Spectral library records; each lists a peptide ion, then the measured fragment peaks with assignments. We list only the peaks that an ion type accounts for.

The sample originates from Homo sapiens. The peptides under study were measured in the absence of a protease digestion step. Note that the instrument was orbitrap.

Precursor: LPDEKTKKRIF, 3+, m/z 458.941
-----
'120.081' '83' [imm F]
'166.086' '43' [y1]
'185.092' '9' [int(PD-CO)]
'213.087' '14' [int(PD)]
'342.130' '8' [int(PDE)]
'460.805' '12' [y7++]
'563.367' '23' [y4]
'691.461' '23' [y5]
'792.509' '55' [y6]
'920.604' '17' [y7]
'1031.635' '23' [y8-H2O]
'1049.649' '35' [y8]
'1146.657' '13' [y9-H2O]
'1164.672' '74' [y9]
'1261.725' '100' [y10]
-----
Certainty: 0.99

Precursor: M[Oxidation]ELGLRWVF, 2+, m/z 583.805
-----
'120.081' '62' [imm F]
'159.092' '23' [imm W]
'166.086' '27' [y1]
'213.087' '8' [b2-CH4SO]
'249.091' '33' [a2]
'259.075' '13' [b2-H2O]
'277.086' '22' [b2]
'326.172' '12' [b3-CH4SO]
'327.214' '12' [int(GLR)]
'390.169' '12' [b3]
'440.298' '11' [int(LGLR)]
'607.336' '11' [y4]
'652.377' '21' [b6-CH4SO]
'716.376' '22' [b6]
'720.420' '12' [y5]
'777.441' '100' [y6]
'838.456' '10' [b7-CH4SO]
'890.525' '78' [y7]
'1001.557' '13' [y8-H2O]
'1019.568' '22' [y8]
-----
Certainty: 0.99

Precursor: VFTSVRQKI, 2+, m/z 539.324
-----
'120.081' '63' [imm F]
'219.149' '39' [a2]
'247.144' '12' [b2]
'416.256' '3' [y7++]
'444.255' '4' [int(TSVR)]
'480.785' '3' [y8-H2O++]
'489.791' '4' [y8++]
'544.357' '4' [y4]
'643.423' '7' [y5]
'713.429' '3' [y6-NH3]
'730.456' '35' [y6]
'814.477' '11' [y7-NH3]
'831.504' '100' [y7]
'946.549' '4' [b8]
'960.562' '3' [y8-H2O]
'978.572' '34' [y8]
-----
Certainty: 0.99

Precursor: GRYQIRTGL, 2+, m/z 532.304
-----
'112.087' '3' [imm R-NH3]
'132.102' '5' [y1]
'136.076' '7' [imm Y]
'189.123' '5' [y2]
'197.103' '10' [b2-NH3]
'387.722' '3' [b6++]
'446.272' '3' [y4]
'505.252' '7' [b4]
'559.356' '6' [y5]
'590.341' '5' [a5]
'618.334' '6' [b5]
'687.416' '10' [y6]
'757.409' '8' [b6-NH3]
'833.449' '3' [y7-NH3]
'850.478' '20' [y7]
'915.479' '3' [b8-NH3]
'989.552' '7' [y8-NH3]
'1063.600' '100' [parent]
-----
Certainty: 0.99

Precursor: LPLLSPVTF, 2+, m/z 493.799
-----
'120.081' '100' [imm F]
'166.086' '83' [y1]
'169.133' '6' [int(PV-CO)]
'183.149' '23' [a2]
'185.092' '4' [int(SP)]
'197.128' '4' [int(PV)]
'211.144' '36' [b2]
'249.124' '7' [y2-H2O]
'267.134' '31' [y2]
'280.166' '8' [int(LSP-H2O)]
'284.161' '4' [int(SPV)]
'298.176' '9' [int(LSP)]
'306.218' '4' [b3-H2O]
'324.228' '31' [b3]
'409.317' '5' [a4]
'411.260' '17' [int(PLLS)]
'437.312' '7' [b4]
'445.244' '7' [y4-H2O]
'506.333' '13' [b5-H2O]
'508.312' '4' [int(PLLSP)]
'524.344' '24' [b5]
'621.397' '4' [b6]
-----
Certainty: 0.99